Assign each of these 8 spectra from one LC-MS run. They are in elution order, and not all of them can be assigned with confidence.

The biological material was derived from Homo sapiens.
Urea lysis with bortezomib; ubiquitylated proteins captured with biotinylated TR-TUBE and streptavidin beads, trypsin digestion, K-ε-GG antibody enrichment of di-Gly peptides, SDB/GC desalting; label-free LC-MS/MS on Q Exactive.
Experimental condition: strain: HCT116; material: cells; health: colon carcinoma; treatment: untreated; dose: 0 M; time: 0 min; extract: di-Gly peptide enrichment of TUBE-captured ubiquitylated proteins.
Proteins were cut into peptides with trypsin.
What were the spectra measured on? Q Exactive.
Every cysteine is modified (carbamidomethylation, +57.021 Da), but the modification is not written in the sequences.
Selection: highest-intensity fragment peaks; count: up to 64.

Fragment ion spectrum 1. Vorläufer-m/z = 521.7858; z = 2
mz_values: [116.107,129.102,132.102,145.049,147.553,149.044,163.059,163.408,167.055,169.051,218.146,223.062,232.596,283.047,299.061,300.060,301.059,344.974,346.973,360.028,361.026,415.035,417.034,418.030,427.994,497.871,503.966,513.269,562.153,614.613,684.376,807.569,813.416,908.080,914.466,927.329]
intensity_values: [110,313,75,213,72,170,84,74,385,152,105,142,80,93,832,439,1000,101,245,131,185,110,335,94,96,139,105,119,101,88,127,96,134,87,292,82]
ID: KTESHK[+114.0429]AK (confidence 80%) or anything else (confidence 20%)
What each peak is: 218.15 y2, 684.38 y5, 813.42 y6, 914.47 y7, 129.10 y1-H2O, 513.27 p-NH3^2

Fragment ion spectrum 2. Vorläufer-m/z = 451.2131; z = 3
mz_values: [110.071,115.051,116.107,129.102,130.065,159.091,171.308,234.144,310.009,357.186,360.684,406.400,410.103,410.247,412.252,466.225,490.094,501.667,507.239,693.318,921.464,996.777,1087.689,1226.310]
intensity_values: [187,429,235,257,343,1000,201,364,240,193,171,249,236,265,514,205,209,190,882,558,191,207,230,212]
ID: GGK[+114.0429]NSTWSGESK (confidence 85%) or anything else (confidence 15%)
Mass error: +0.8 ppm | Cleavages seen: 5 of 11 | Stretches of unproven order: N4-T6, S8-E10, S11-K12
What each peak is: 234.14 y2, 507.24 y5, 693.32 y6, 115.05 b2, 357.19 b3, 129.10 y1-H2O, 159.09 immonium W

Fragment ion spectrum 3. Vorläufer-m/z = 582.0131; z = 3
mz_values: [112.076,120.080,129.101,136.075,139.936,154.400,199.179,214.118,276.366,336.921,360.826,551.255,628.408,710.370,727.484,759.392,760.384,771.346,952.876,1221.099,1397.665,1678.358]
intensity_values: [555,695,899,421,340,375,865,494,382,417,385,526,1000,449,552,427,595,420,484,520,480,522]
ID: unidentified

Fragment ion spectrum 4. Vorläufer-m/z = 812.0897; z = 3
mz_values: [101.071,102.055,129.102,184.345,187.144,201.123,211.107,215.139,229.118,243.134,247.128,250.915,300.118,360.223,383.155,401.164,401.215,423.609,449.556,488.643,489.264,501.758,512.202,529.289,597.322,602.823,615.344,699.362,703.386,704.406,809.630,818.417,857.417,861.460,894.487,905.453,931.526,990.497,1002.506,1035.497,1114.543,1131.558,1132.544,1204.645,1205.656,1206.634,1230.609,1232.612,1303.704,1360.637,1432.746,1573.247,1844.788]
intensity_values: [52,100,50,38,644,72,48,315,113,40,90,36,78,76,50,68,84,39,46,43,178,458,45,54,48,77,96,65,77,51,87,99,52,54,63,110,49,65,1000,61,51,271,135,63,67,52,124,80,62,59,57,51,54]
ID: no confident match

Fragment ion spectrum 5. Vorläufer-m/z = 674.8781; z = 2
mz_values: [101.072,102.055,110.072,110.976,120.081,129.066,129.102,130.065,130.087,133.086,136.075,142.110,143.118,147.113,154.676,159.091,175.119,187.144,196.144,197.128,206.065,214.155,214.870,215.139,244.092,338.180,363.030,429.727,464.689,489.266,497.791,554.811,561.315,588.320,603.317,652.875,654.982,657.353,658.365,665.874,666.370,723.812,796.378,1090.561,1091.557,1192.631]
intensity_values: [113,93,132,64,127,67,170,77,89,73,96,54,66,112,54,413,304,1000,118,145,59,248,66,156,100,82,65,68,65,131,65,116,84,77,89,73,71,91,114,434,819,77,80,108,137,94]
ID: not identified

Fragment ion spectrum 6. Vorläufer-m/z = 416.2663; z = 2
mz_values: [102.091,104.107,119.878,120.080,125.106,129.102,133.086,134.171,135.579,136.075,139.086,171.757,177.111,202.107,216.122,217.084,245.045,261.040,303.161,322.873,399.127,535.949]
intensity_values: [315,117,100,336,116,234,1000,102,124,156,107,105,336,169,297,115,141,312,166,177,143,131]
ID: unassigned

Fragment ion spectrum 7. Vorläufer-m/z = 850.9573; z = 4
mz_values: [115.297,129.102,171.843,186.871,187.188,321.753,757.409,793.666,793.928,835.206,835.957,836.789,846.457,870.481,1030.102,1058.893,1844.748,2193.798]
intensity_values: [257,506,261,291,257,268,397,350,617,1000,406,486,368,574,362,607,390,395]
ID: unidentified

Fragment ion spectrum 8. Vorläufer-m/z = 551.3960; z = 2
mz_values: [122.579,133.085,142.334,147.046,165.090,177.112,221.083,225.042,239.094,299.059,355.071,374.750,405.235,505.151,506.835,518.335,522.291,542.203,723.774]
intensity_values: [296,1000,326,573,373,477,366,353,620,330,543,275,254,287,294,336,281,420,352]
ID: unknown